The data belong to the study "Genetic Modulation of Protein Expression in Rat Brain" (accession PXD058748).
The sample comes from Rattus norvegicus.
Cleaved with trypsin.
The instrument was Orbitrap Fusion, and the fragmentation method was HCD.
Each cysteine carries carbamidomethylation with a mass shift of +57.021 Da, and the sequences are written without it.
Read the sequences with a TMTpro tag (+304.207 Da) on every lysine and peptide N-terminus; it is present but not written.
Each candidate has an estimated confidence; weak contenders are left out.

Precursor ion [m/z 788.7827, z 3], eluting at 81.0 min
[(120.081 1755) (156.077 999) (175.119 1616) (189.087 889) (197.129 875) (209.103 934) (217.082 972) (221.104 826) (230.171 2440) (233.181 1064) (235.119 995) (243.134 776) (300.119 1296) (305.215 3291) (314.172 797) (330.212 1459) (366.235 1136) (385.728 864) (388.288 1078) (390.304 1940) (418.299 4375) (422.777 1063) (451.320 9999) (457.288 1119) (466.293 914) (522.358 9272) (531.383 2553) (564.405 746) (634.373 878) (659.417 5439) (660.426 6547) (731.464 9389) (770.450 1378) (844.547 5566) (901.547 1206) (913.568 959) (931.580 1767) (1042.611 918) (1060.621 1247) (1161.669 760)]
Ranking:
* LLEAISETSSQLEHAK [99%]
Mods: only the fixed ones
Formula: C91[13C]14H176N22[15N]4O34
Precursor mass error: +2.9 ppm
Share of listed intensity explained: 80%
Protein: A-kinase anchoring protein 9 (Akap9, A0A0G2K548)
Position in protein: 1809-1824
Taxon: Rattus norvegicus
Neutral mass: 2363.326 Da
Order not fixed by the main ion series: S9-Q11, L12-E13
Interpreted peaks: 189.087 (int. TS) | 209.103 (int. HA) | 217.082 (int. SE) | 243.134 (int. LE) | 305.215 (cleaved tag) | 314.172 (int. LEA) | 330.212 (y3^2+) | 385.728 (y4-18^2+) | 390.304 (a1) | 418.299 (b1) | 451.320 (y1) | 522.358 (y2) | 531.383 (b2) | 659.417 (y3) | 660.426 (b3) | 731.464 (b4) | 770.450 (y4-18) | 844.547 (b5) | 901.547 (y5) | 913.568 (b6-18) | 931.580 (b6) | 1042.611 (b7-18) | 1060.621 (b7) | 1161.669 (b8)